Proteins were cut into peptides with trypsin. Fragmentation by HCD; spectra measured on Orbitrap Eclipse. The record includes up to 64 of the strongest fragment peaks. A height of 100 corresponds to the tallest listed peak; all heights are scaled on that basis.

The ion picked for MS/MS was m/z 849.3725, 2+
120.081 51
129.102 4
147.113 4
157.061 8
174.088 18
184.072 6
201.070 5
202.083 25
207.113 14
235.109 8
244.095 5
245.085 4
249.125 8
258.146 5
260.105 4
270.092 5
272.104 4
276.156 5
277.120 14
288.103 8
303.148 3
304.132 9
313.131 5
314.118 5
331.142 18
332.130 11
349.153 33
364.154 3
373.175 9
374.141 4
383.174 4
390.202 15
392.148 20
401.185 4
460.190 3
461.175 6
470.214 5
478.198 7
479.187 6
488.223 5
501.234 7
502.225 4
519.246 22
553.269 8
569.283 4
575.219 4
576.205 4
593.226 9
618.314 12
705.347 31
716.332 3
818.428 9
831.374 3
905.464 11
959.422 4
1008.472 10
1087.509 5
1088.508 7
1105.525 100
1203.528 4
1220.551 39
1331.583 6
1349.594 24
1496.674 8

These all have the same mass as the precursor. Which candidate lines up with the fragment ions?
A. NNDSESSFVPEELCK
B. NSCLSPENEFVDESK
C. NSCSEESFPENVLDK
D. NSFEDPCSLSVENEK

NSFEDPCSLSVENEK, option D.

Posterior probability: 99%
Assigned peaks:
ion	m/z
immonium F	120.081
y1-H2O	129.102
y1	147.113
a2	174.088
b2-H2O	184.072
internal-PC	201.070
b2	202.083
internal-SF-CO	207.113
internal-SF	235.109
internal-EN	244.095
internal-FE-CO	249.125
y2-H2O	258.146
internal-PCS-H2O	270.092
y2	276.156
internal-FE	277.120
internal-PCS	288.103
internal-CSL	304.132
b3-H2O	331.142
b3-NH3	332.130
b3	349.153
internal-SFE	364.154
y3-NH3	373.175
y3	390.202
internal-FED	392.148
internal-PCSL	401.185
b4-H2O	460.190
b4-NH3	461.175
b4	478.198
internal-PCSLS	488.223
y4-H2O	501.234
y4-NH3	502.225
y4	519.246
y10++	553.269
b5-H2O	575.219
b5-NH3	576.205
b5	593.226
y5	618.314
y6	705.347
y7	818.428
y8	905.464
y9	1008.472
y10-H2O	1087.509
y10-NH3	1088.508
y10	1105.525
y11-NH3	1203.528
y11	1220.551
y12-H2O	1331.583
y12	1349.594
y13	1496.674